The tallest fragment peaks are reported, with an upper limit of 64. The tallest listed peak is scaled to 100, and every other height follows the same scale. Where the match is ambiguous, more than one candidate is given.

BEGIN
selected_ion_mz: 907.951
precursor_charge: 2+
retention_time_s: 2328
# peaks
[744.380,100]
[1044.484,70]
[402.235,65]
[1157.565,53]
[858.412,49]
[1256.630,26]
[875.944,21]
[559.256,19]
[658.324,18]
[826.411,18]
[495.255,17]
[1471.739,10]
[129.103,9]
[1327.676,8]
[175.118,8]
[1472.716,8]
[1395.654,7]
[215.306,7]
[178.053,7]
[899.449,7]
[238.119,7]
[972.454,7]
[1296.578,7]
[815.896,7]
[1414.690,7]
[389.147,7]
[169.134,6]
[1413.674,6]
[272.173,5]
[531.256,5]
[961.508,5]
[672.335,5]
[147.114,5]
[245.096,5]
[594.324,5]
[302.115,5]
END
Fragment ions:
a2: 169.134
y1: 175.118
int PM(+15.99): 245.096
int PM(+15.99)G: 302.115
int PM(+15.99)GS: 389.147
b6-CH4SO: 495.255
a6: 531.256
b6: 559.256
b7-CH4SO: 594.324
b7: 658.324
y7: 744.380
y17-CH4SO^2+: 826.411
y17^2+: 858.412
p-CH4SO^2+: 875.944
p-NH3^2+: 899.449
y10: 1044.484
y11: 1157.565
y12: 1256.630
y13: 1327.676
y14: 1414.690
y15: 1471.739
Match: VPM(+15.99)GSAVIGQDPNGPGFR (prob. 90%)
Matched intensity: 74%
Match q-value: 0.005
Organism: Frankia alni
Stretches of unproven order: P2-M3, G9-D11, P12-F17

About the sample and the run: This one is from Frankia alni. Recorded for this sample: strain: ACN14a. Digestion of the proteins employed trypsin. Run on Q Exactive HF.